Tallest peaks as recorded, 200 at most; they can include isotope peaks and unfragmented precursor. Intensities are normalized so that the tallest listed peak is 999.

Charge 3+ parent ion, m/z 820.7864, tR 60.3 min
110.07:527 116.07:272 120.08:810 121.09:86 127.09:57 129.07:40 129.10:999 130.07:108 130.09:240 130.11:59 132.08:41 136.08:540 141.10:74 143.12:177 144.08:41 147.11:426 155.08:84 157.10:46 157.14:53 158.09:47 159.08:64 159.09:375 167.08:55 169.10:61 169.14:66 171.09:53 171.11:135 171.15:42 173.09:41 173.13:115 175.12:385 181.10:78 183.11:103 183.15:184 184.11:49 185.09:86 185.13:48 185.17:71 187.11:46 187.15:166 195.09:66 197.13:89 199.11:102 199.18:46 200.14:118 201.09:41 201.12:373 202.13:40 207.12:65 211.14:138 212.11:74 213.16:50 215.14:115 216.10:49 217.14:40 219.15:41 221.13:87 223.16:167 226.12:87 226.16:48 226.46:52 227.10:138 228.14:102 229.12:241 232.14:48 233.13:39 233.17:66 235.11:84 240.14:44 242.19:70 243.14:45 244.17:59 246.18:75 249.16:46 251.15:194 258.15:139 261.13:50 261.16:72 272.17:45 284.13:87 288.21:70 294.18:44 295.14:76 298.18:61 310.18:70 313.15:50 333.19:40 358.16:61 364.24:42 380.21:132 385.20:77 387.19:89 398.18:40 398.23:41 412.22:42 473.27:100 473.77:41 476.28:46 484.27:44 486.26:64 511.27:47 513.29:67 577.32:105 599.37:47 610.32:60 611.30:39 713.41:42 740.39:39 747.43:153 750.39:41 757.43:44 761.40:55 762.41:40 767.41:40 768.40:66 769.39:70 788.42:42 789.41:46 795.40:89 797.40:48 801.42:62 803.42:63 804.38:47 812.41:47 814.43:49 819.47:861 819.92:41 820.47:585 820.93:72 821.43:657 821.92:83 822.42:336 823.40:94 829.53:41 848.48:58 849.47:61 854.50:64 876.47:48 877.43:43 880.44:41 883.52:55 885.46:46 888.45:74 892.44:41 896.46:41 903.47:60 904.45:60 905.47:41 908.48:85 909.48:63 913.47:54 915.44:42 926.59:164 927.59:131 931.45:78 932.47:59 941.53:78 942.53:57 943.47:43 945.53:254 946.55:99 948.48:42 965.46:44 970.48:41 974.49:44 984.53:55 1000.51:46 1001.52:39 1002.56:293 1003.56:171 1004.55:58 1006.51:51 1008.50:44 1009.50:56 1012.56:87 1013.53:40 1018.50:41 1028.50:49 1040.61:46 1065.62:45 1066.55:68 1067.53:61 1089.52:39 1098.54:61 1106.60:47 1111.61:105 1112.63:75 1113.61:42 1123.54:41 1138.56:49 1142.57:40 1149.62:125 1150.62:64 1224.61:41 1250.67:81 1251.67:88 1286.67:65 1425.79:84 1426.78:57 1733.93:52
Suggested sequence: VETGVIKPGMVVTFGPTGLTTEVK
P(correct): 50%
Other candidates: VETGVLKPGMVVTFGPTGLTTEVK [50%]
The I/L forms fit the peaks equally well.
Measured neutral mass: 2459.337 Da
Ion assignments for the leading candidate: 129.10 -> y1-H2O | 120.08 -> immonium F | 147.11 -> y1 | 201.12 -> a2 | 1002.56 -> y10 | 945.53 -> y9 | 229.12 -> b2 | 130.09 -> y1-NH3 | 1003.56 -> y10 M+1 | 747.43 -> y7 | 258.15 -> internal TGV | 1149.62 -> y11 | 577.32 -> y5 | 473.27 -> y9^2 | 387.19 -> b4 | 1251.67 -> y12 M+1 | 1012.56 -> b10 | 121.09 -> immonium F M+1 | 1250.67 -> y12 | 246.18 -> y2 | 486.26 -> b5 | 1150.62 -> y11 M+1 | 130.11 -> y1-H2O M+1 | 848.48 -> y8 | 1004.55 -> y10 M+2 | 1733.93 -> y17 | 313.15 -> internal GPTG | 476.28 -> y4 | 484.27 -> internal PGMVV | 240.14 -> internal TGV-H2O | 473.77 -> y9^2 M+1

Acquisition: Digested with trypsin. Ion dissociation was performed by HCD.